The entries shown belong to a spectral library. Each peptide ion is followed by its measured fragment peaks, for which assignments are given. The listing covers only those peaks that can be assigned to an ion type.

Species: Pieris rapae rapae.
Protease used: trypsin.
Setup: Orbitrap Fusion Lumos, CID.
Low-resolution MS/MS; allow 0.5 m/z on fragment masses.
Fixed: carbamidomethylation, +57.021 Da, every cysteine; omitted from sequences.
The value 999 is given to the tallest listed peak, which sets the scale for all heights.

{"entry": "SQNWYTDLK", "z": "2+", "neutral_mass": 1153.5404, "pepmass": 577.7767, "masses": [199.0, 216.0, 260.0, 330.1, 476.1, 516.1, 517.3, 568.5, 639.2, 825.4, 895.3, 939.4, 940.3, 1008.3], "heights": [82, 344, 184, 132, 152, 307, 97, 999, 351, 205, 194, 950, 327, 152], "annotation": ["b2-17", "b2", "y2", "b3", "y4", "b4", "b4+i", "precursor-18^2", "y5", "y6", "b7", "y7", "y7+i", "b8"]}
P(correct): 0.99

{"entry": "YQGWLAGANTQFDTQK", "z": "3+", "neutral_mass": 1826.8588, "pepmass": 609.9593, "masses": [292.1, 376.3, 383.8, 473.1, 491.2, 526.8, 531.9, 591.2, 638.3, 648.2, 719.2, 766.3, 769.0, 847.4, 867.4], "heights": [669, 260, 357, 276, 323, 174, 540, 718, 999, 436, 720, 177, 287, 227, 291], "annotation": ["b2", "y3", "y6^2", "y4-18", "y4 or y8^2", "y9^2", "b10^2", "y11^2", "y5", "b5", "b6", "y6", "y14^2", "b8", "y7"]}
P(correct): 0.99

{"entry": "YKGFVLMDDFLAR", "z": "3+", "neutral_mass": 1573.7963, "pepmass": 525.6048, "masses": [246.1, 354.7, 359.1, 368.5, 420.3, 434.2, 477.8, 491.0, 496.3, 506.1, 595.3, 608.8, 621.4, 665.6, 708.3, 736.3, 839.3, 867.3, 868.2], "heights": [153, 657, 680, 195, 621, 576, 814, 473, 144, 642, 429, 653, 510, 345, 680, 999, 105, 312, 130], "annotation": ["y2", "b6^2", "y3", "y6^2", "b7^2", "y7^2", "b8^2", "y8^2", "b4", "y4", "b5", "b10^2", "y5", "b11^2", "b6", "y6", "b7", "y7", "y7+i"]}
P(correct): 0.99

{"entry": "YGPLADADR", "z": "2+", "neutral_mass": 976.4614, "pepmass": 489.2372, "masses": [221.0, 379.3, 403.1, 431.2, 432.0, 476.1, 502.1, 503.1, 547.1, 548.1, 757.3, 814.2], "heights": [26, 999, 87, 109, 39, 160, 61, 19, 180, 47, 42, 23], "annotation": ["b2", "y7^2", "a4", "b4", "b4+i", "y4", "b5", "b5+i", "y5", "y5+i", "y7", "y8"]}
P(correct): 0.98

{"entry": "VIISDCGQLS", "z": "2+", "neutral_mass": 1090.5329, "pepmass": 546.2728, "masses": [185.0, 213.1, 219.1, 326.1, 347.2, 404.2, 537.3, 564.2, 565.2, 661.2, 679.2, 688.4, 766.2, 767.2, 861.3, 873.3, 874.4, 879.3, 880.3, 986.3, 987.4], "heights": [47, 86, 184, 271, 41, 78, 999, 193, 52, 60, 66, 114, 385, 151, 46, 590, 142, 145, 34, 257, 127], "annotation": ["a2", "b2", "y2", "b3", "y3", "y4", "precursor-18^2", "y5", "y5+i", "y6-18", "y6", "b6", "y7", "y7+i", "y8-18", "b8", "b8+i", "y8", "y8+i", "b9", "b9+i"]}
P(correct): 0.99